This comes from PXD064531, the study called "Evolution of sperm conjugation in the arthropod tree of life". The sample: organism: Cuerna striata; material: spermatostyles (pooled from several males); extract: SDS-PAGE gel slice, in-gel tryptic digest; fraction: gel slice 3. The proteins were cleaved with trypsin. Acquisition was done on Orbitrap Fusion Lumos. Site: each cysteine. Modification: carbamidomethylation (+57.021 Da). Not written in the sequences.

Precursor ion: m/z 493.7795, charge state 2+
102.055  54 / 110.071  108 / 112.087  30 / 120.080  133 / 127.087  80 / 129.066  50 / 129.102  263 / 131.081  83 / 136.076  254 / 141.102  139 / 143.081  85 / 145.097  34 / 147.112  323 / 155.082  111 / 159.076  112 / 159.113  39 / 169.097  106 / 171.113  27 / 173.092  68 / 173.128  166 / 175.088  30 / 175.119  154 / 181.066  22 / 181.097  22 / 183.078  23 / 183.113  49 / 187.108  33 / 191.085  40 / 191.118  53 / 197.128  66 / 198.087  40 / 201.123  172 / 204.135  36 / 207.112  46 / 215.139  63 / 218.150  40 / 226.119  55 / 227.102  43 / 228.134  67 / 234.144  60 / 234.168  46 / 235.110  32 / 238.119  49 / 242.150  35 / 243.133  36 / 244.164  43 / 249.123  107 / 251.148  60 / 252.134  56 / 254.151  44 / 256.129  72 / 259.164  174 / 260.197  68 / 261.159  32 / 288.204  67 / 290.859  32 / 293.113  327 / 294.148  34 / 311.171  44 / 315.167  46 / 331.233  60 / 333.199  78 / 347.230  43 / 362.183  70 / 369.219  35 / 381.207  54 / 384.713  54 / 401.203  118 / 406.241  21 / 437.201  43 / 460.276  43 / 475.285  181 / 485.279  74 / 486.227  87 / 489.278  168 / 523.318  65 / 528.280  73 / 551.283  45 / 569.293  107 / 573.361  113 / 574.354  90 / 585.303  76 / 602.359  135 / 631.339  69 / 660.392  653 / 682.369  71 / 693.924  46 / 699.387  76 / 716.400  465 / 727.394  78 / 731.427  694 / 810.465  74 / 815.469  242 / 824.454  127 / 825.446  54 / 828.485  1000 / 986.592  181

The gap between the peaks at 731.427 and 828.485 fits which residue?
The distance between the peaks is 97.058, which fits the residue mass of proline (P), 97.053.

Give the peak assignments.
- imm(E), 102.055
- y1-H2O+, 129.102
- a2+, 131.081
- y1+, 147.112
- b2+, 159.076
- int. GPA, 226.119
- a3+, 228.134
- b3-H2O+, 238.119
- b3+, 256.129
- y2+, 260.197
- y3+, 331.233
- int. ASLE, 401.203
- y4+, 460.276
- int. PASLEA, 569.293
- y5+, 573.361
- y6+, 660.392
- y7+, 731.427
- y8-H2O+, 810.465
- y8+, 828.485

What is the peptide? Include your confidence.
- TGPASLEAIK, 0.99

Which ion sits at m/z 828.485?
Peak at m/z 828.485, assigned y8+: the last 8 residues (PASLEAIK), charge 1+.

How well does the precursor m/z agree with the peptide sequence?
The error is 0.0 ppm relative to the theoretical m/z of 493.7795.

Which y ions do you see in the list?
y1, y2, y3, y4, y5, y6, y7 and y8.

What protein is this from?
Transglutaminase-like domain-containing protein (g.37960, A0A1B6ERA5, Cuerna arida), residues 426 to 435.